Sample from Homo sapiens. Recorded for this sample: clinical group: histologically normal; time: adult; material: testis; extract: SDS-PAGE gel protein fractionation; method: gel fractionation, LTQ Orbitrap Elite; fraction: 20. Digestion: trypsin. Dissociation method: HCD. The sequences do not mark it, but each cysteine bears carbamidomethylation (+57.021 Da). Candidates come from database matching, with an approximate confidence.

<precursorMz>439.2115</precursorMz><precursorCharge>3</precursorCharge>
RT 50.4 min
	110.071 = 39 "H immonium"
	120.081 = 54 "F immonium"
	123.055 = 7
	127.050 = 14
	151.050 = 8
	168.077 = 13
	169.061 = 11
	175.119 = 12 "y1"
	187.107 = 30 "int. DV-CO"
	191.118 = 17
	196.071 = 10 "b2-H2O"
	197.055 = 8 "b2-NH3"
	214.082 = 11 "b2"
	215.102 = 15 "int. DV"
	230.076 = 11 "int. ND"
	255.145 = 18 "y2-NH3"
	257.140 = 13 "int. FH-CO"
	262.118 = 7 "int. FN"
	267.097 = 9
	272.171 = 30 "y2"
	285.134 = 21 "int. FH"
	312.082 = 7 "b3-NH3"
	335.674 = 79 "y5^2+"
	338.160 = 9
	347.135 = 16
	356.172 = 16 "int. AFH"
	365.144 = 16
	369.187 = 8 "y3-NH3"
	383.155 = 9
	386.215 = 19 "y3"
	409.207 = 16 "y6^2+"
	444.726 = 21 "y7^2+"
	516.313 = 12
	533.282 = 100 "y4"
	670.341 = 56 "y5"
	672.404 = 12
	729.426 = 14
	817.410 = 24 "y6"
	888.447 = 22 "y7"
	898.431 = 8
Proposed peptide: [+42.0106]-GNDVAFHFNPR
Probability: 0.99
Error: +1.6 ppm
Share of listed intensity explained: 79%
Cleavages seen: 8 of 10
From protein: Galectin-3 (LGALS3, P17931)
Location: 152-162
Taxon: Homo sapiens
Stretches of unproven order: G1-N2, D3-V4